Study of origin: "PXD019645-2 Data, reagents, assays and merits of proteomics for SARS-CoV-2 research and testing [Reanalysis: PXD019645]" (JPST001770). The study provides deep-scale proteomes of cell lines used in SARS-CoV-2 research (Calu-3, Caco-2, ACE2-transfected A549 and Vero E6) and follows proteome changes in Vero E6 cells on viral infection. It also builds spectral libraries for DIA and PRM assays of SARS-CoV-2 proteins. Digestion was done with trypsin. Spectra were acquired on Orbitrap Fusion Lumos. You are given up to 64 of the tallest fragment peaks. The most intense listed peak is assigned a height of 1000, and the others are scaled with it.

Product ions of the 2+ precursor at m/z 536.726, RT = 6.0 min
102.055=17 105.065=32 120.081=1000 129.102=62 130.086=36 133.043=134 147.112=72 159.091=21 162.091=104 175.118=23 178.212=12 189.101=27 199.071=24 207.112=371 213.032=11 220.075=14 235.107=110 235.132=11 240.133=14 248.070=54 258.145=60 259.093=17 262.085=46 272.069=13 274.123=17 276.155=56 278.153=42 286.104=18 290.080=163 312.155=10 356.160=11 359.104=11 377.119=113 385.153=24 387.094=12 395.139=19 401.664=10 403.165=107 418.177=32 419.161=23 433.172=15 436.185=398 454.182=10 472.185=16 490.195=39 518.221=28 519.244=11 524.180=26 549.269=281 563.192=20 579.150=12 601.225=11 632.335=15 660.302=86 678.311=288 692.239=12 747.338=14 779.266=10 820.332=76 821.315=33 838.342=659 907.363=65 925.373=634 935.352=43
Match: FSC(cam)EIC(cam)EK
Conf.: secure, 99%
PTMs: carbamidomethylation on C3 and carbamidomethylation on C6 | Molecular formula: C44H69N11O16S2 | Matched intensity: 88% | Bonds covered: 7 of 7 | Residues whose order the peaks leave open: none
Annotated peaks:
* 147.11 = y1+
* 276.16 = y2+
* 436.19 = y3+
* 549.27 = y4+
* 678.31 = y5+
* 838.34 = y6+
* 925.37 = y7+
* 235.11 = b2+
* 395.14 = b3+
* 524.18 = b4+
* 129.10 = y1-H2O+
* 130.09 = y1-NH3+
* 258.15 = y2-H2O+
* 418.18 = y3-H2O+
* 419.16 = y3-NH3+
* 660.30 = y5-H2O+
* 820.33 = y6-H2O+
* 821.32 = y6-NH3+
* 907.36 = y7-H2O+
* 454.18 = y7-H2O++
* 207.11 = a2+
* 220.08 = internal SC(cam)-CO
* 248.07 = internal SC(cam)
* 262.09 = internal C(cam)E-CO
* 272.07 = internal C(cam)E-H2O
* 274.12 = internal IC(cam)
* 290.08 = internal C(cam)E
* 385.15 = internal C(cam)EI-H2O
* 403.17 = internal C(cam)EI
* 490.20 = internal SC(cam)EI
* 563.19 = internal C(cam)EIC(cam)
* 102.06 = E immonium
* 120.08 = F immonium
* 133.04 = C(cam) immonium